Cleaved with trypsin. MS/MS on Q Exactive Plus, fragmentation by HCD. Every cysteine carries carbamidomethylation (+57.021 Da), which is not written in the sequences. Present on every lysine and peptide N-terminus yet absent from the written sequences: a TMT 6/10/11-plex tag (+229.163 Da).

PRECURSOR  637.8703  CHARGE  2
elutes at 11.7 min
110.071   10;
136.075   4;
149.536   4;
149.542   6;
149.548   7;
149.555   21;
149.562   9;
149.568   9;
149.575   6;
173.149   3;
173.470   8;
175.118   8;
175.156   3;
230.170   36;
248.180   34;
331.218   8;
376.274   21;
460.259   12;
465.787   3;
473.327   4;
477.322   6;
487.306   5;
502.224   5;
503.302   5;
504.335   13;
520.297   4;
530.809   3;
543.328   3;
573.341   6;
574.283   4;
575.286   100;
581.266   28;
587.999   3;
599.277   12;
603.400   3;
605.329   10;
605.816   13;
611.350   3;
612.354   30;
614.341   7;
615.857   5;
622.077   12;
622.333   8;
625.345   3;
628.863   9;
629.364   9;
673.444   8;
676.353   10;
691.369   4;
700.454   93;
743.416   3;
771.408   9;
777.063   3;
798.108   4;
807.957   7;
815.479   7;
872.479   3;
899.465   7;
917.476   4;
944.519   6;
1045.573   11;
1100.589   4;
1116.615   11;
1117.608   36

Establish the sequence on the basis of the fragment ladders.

Precursor m/z 637.8703 at 2+ works out to 1273.726 Da neutral mass.

y ions read from the C-terminal end; the starting point is water plus a proton (19.018):
y1 376.274: +357.256 = K(+229.16)
y2 504.335: +128.061 = Q
y3 603.400: +99.065 = V
y4 700.454: +97.054 = P
y5 815.479: +115.025 = D
y6 944.519: +129.040 = E
Step from the last y ion to MH+: 330.21 = T with the terminal +229.16

We read the b series from the N-terminus, starting from a proton (1.007):
b1 331.218: +330.211 = T with the terminal +229.16
b2 460.259: +129.041 = E
b3 575.286: +115.027 = D
b5 771.408: +196.122 = a gap that fits P + V (order open)
b6 899.465: +128.057 = Q
Last b ion to whole peptide (MH+, less water): 357.26 = K(+229.16)

We match the spectrum to TEDPVQK, calculated mass 1273.728 Da.

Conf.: 0.99
Peak identities: tag ion at 230.170 | b1 at 331.218 | y1 at 376.274 | b2 at 460.259 | y2-17 at 487.306 | y2 at 504.335 | b3 at 575.286 | y3 at 603.400 | p-18(2+) at 628.863 | p-18(2+) 13C at 629.364 | y4 at 700.454 | a5 at 743.416 | b5 at 771.408 | y5 at 815.479 | b6 at 899.465 | y6 at 944.519